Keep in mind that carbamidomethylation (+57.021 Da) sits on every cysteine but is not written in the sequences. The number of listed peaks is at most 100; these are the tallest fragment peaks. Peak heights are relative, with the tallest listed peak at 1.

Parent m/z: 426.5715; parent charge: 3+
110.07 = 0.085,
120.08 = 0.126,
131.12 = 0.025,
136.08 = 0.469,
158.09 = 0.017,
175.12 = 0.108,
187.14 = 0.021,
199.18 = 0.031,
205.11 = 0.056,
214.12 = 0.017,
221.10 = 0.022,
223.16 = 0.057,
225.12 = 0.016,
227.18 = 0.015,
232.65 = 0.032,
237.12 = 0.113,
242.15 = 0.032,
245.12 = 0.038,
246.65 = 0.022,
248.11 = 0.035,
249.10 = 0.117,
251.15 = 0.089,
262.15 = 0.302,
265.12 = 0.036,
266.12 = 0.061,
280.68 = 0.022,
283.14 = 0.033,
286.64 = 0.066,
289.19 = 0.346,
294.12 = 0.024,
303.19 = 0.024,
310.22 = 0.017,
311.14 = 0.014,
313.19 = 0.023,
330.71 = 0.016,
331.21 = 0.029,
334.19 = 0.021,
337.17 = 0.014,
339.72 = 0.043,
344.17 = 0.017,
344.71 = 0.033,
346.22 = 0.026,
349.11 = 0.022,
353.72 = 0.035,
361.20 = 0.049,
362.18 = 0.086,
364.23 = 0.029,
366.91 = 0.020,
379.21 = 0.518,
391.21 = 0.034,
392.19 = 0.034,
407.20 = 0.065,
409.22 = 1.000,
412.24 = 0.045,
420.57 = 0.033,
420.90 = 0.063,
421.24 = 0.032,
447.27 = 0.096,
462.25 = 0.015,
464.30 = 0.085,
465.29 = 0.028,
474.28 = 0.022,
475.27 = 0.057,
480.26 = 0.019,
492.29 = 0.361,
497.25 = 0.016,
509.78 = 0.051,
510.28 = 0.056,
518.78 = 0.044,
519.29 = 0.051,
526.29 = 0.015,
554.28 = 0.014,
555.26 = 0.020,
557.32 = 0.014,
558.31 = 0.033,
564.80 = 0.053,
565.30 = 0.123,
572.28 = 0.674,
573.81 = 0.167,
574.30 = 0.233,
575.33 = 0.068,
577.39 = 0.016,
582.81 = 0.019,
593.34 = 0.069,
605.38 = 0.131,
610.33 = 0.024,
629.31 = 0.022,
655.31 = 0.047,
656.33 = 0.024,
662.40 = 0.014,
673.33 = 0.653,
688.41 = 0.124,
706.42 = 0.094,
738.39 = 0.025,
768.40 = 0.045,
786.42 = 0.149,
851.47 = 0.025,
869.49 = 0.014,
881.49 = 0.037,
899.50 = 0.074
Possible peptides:
1. IQHILTYFSR, 99%
Theoretical neutral mass: 1276.6928 Da
Bonds covered: 9 of 9
Observed mass: 1276.693 Da
Ion assignments:
110.07 H immonium
120.08 F immonium
136.08 Y immonium
158.09 y1-NH3
175.12 y1
199.18 int(IL-CO)
205.11 y3++
223.16 int(HI-CO)
225.12 b2-NH3
227.18 int(IL)
237.12 int(TY-CO)
242.15 b2
245.12 y2-NH3
246.65 b4++
251.15 int(HI)
262.15 y2
265.12 int(TY)
266.12 int(QH)
283.14 int(YF-CO)
286.64 y4++
303.19 b5++
311.14 int(YF)
337.17 y5++
344.71 b6-H2O++
353.72 b6++
361.20 b3-H2O
362.18 b3-NH3
364.23 int(HIL)
379.21 b3
391.21 y3-H2O
392.19 y3-NH3
409.22 y3
420.57 prec-H2O+++
464.30 a4
474.28 b4-H2O
475.27 b4-NH3
492.29 b4
509.78 y8-H2O++
510.28 y8-H2O++ M+1
518.78 y8++
519.29 y8++ M+1
572.28 y4
573.81 y9-H2O++
574.30 y9-H2O++ M+1
582.81 y9++
605.38 b5
655.31 y5-H2O
673.33 y5
688.41 b6-H2O
706.42 b6
768.40 y6-H2O
786.42 y6
851.47 b7-H2O
869.49 b7
881.49 y7-H2O
899.50 y7

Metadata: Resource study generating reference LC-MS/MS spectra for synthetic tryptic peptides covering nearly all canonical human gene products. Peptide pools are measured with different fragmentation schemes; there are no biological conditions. Acquired with HCD fragmentation. Material: synthetic peptides.